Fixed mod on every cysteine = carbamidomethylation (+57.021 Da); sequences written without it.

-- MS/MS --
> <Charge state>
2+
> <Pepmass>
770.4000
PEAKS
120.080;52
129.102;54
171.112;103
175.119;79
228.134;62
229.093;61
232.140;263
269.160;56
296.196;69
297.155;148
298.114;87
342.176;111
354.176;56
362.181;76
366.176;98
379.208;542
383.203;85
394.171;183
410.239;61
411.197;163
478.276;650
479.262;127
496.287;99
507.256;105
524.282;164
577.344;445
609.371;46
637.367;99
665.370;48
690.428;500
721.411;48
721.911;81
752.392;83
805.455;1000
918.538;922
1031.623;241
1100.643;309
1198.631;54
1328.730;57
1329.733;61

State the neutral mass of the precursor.
1538.785 Da, where the mass equals 2 times (m/z − 1.00728).

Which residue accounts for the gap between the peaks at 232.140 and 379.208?
Gap 147.068: phenylalanine (F), residue mass 147.068.

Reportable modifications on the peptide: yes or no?
Yes. Modification(s): phosphorylation on S5.

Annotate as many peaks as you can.
mz,ion
175.119,y1 +R
232.140,y2 +G
379.208,y3 +F
478.276,y4 +V
577.344,y5 +V
690.428,y6 +L
805.455,y7 +D
918.538,y8 +L
1031.623,y9 +L
1198.631,y10 +S(ph)
171.112,b2 +LG
228.134,b3 +G
342.176,b4 +N
362.181,y3-NH3
1100.643,y10-H3PO4
1328.730,y13-H3PO4
411.197,b5-H3PO4
524.282,b6-H3PO4
637.367,b7-H3PO4
752.392,b8-H3PO4
721.411,precursor-H3PO4²⁺
229.093,int(GGN)
394.171,int(S(ph)LL)
120.080,imm. F
721.911,precursor-H3PO4²⁺ 13C
1329.733,y13-H3PO4 13C

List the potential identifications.
LGGNS(ph)LLDLVVFGR
Match confidence: confident

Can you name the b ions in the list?
b2, b3 and b4.

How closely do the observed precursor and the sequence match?
The theoretical value, m/z 770.4002, yields a relative error of -0.2 ppm.

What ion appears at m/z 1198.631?
That's y10 at m/z 1198.631, in other words the last 10 residues (SLLDLVVFGR), charge 1+.